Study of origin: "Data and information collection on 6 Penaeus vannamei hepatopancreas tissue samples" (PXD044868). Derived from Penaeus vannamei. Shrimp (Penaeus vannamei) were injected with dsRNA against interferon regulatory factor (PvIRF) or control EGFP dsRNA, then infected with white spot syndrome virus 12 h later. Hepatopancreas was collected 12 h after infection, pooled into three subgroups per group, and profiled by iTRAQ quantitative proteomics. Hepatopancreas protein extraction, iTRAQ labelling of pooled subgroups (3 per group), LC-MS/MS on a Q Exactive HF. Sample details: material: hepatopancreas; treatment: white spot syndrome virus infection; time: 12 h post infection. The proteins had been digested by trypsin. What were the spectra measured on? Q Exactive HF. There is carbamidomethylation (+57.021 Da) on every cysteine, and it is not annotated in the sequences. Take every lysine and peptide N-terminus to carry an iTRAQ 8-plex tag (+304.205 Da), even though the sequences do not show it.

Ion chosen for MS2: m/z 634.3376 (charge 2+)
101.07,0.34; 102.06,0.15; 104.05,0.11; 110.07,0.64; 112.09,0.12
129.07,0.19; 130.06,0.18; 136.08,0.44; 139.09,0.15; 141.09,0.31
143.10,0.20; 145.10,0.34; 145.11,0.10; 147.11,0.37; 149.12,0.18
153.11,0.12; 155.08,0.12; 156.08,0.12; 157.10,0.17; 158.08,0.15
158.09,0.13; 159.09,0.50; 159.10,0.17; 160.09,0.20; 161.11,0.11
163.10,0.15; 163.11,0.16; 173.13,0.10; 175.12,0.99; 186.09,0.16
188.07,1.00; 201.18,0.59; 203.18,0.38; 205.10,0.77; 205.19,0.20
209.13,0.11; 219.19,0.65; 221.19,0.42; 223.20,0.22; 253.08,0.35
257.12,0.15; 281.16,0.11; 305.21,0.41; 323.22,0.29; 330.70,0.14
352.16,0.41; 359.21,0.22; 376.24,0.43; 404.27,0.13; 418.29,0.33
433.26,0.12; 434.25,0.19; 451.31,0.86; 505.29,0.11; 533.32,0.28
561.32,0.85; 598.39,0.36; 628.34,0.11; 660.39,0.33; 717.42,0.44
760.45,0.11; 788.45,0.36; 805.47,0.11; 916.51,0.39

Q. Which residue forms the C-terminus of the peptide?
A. That is tryptophan (W).

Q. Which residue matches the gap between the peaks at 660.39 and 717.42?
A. Observed difference: 57.03. Matching residue: glycine (G). Residue mass: 57.02.

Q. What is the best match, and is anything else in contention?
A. {"AGQVGAQFW": 0.99}

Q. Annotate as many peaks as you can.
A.
205.10 → y1
352.16 → y2
376.24 → b1
433.26 → b2
561.32 → b3
660.39 → b4
717.42 → b5
788.45 → b6
916.51 → b7
533.32 → a3
257.12 → GAQ internal
101.07 → immonium Q
159.09 → immonium W

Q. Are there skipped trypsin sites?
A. No missed cleavages.

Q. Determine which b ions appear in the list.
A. b1, b2, b3, b4, b5, b6 and b7.